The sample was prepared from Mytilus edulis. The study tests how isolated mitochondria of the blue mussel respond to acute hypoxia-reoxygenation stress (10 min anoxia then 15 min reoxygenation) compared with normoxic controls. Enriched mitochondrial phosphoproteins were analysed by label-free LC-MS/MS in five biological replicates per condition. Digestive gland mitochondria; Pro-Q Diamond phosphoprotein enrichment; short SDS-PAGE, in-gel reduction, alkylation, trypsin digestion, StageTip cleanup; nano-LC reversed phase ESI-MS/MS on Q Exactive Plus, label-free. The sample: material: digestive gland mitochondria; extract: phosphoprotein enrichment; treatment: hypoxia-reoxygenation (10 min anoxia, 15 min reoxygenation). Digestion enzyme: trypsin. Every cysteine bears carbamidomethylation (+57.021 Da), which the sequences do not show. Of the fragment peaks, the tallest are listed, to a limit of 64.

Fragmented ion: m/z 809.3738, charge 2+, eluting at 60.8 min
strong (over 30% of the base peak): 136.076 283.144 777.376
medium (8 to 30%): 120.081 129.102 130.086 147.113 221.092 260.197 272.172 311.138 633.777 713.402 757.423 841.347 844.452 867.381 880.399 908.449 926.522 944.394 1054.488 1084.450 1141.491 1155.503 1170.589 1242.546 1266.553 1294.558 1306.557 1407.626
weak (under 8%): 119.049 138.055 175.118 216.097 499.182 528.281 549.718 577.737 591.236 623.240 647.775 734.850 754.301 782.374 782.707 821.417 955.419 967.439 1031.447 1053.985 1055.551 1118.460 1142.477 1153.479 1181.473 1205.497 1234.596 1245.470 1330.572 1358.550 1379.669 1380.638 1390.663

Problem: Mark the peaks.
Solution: 147.11 y1; 260.20 y2; 1234.60 y10; 221.09 b2; 499.18 b4; 841.35 b7; 549.72 b9^2+; 1245.47 b10; 623.24 b10^2+; 1358.55 b11; 129.10 y1-H2O; 130.09 y1-NH3; 713.40 y6-CH4SO; 926.52 y8-CH4SO; 1170.59 y10-CH4SO; 1380.64 y11-NH3; 1181.47 b10-CH4SO; 1294.56 b11-CH4SO; 1407.63 b12-CH4SO; 777.38 precursor-CH4SO^2+; 136.08 Imm-Y

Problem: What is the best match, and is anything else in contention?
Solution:
1) YGYDEGRPCM[Oxidation]LIK: confident

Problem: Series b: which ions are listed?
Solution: b2, b4, b7, b9, b10 and b11.

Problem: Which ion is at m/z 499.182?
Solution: At m/z 499.182: b4, corresponding to the first 4 residues (YGYD), charge 1+.

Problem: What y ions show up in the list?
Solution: y1, y2 and y10.